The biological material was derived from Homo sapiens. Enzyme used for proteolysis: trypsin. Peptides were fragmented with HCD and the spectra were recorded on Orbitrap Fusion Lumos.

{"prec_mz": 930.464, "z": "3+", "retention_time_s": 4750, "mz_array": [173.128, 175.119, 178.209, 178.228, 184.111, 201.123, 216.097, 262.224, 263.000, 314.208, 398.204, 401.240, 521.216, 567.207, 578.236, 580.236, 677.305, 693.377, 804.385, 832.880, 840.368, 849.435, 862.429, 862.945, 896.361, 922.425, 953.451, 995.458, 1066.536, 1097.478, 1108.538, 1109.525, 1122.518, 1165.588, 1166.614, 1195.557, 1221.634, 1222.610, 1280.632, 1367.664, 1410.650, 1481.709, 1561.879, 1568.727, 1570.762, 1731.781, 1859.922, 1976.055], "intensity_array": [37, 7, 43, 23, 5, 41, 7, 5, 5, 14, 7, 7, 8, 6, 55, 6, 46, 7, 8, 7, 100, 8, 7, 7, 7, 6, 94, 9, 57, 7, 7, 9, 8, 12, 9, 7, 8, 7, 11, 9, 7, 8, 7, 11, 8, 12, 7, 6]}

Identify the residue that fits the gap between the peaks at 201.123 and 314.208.
The two peaks differ by 113.085; this matches leucine or isoleucine (L/I), residue mass 113.084.

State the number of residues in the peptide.
24 amino acid residues.

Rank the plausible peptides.
#1 TVISQSLSK(gg)YSNSDVIIYVGC(cam)GER (confidence 0.99)

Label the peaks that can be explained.
173.128 = a2, 175.119 = y1, 201.123 = b2, 216.097 = int(SQ), 314.208 = b3, 401.240 = b4, 521.216 = y4, 578.236 = y5, 677.305 = y6, 804.385 = b14-NH3^2+, 840.368 = y7, 862.429 = b15^2+, 953.451 = y8, 1066.536 = y9, 1280.632 = y11, 1367.664 = y12, 1481.709 = y13, 1568.727 = y14